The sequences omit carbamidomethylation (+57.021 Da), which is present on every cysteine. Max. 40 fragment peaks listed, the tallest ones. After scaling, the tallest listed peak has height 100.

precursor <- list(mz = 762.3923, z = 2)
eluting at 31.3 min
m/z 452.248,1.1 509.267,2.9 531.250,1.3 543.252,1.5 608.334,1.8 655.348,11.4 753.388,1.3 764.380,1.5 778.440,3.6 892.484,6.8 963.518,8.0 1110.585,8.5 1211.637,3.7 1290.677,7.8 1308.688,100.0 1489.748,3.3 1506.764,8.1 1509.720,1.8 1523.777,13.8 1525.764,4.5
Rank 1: SQPTFANGLVGGFTK
Assignment confidence: very strong, 99%
Formula: C69H106N18O21
Calculated mass: 1522.7780 Da
Matched intensity: 84%
Bonds covered: 9 of 14
From protein: Mitochondrial phosphate carrier protein (PDIGIT_LOCUS9679, A0A9W4XT27)
Residues: 164-178
Species: Periconia digitata
Measured neutral mass: 1522.770 Da
Ion assignments:
452.248	y4
509.267	y5
531.250	internal-PTFAN
543.252	b5-H2O
608.334	y6
753.388	prec-H2O++
778.440	y8
892.484	y9
963.518	y10
1110.585	y11
1211.637	y12
1290.677	y13-H2O
1308.688	y13
1523.777	prec

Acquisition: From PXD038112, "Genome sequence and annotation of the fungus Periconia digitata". The sample comes from Periconia digitata. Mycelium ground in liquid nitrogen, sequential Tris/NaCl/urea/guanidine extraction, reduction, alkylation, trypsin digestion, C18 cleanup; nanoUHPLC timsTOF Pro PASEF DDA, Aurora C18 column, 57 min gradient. Recorded for this sample: strain: Y3 (CNCM I-4278); material: mycelium. Proteolytic enzyme: trypsin. Spectra from timsTOF Pro.